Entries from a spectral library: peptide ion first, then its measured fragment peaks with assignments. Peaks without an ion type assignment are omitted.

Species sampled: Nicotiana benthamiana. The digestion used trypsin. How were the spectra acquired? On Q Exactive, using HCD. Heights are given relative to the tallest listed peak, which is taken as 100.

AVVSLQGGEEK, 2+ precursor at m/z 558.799
(171.113,74) (b_2)
(243.110,3) (internal-QGG)
(258.144,8) (y_2-H2O)
(270.181,11) (b_3)
(276.156,7) (y_2)
(329.184,4) (internal-SLQ)
(339.203,10) (b_4-H2O)
(357.213,3) (b_4)
(380.694,5) (y_7^2)
(462.221,5) (y_4)
(519.242,35) (y_5)
(629.289,5) (y_6-H2O)
(630.275,18) (y_6-NH3)
(647.299,33) (y_6)
(760.383,30) (y_7)
(847.414,100) (y_8)
(928.469,3) (y_9-H2O)
(946.483,73) (y_9)
Estimated probability: 0.99

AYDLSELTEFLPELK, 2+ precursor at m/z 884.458
(183.113,5) (internal-LS-H2O)
(183.149,11) (internal-LP-CO)
(187.144,7) (internal-LT-CO)
(197.128,6) (internal-LT-H2O)
(199.108,4) (internal-PE-CO)
(201.123,16) (internal-LS)
(207.112,27) (a_2)
(211.143,15) (internal-LP)
(215.139,9) (internal-LT)
(217.082,5) (internal-SE)
(227.102,12) (internal-PE)
(229.118,11) (internal-DL)
(233.165,9) (internal-FL-CO)
(235.107,21) (b_2)
(243.133,5) (internal-EL)
(260.197,21) (y_2)
(261.159,6) (internal-FL)
(279.097,11) (internal-YD)
(330.166,5) (internal-LSE)
(340.188,11) (internal-LPE)
(350.134,72) (b_3)
(371.229,5) (y_3-H2O)
(378.165,5) (internal-TEF)
(463.222,4) (b_4)
(486.291,100) (y_4)
(491.251,5) (internal-LTEF)
(599.379,16) (y_5)
(746.444,11) (y_6)
(875.493,17) (y_7)
(976.534,39) (y_8)
(1089.618,27) (y_9)
(1200.656,5) (y_10-H2O)
(1218.662,18) (y_10)
(1287.690,7) (y_11-H2O)
(1305.693,33) (y_11)
(1533.799,7) (y_13)
(1534.813,9) (y_13 M+1)
Estimated probability: 0.99

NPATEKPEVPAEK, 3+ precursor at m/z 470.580
(184.107,10) (a_2)
(195.076,13) (b_2-NH3)
(212.102,24) (b_2)
(222.626,27) (y_4^2)
(252.134,5) (internal-PAT-H2O)
(258.144,20) (y_2-H2O)
(266.113,11) (b_3-NH3)
(270.145,7) (internal-PAT)
(276.155,15) (y_2)
(298.141,17) (internal-PAE)
(326.172,7) (internal-PEV)
(385.209,21) (y_7^2)
(432.567,21) (y_12^3)
(444.246,100) (y_4)
(449.256,10) (y_8^2)
(454.267,5) (internal-KPEV)
(527.279,7) (internal-PATEK)
(543.312,14) (y_5)
(564.301,19) (y_10^2)
(590.813,6) (y_11-H2O^2)
(591.316,6) (y_11-H2O^2 M+1)
(599.820,26) (y_11^2)
(648.345,6) (y_12^2)
(672.358,7) (y_6)
(769.409,60) (y_7)
(897.509,5) (y_8)
Estimated probability: 0.99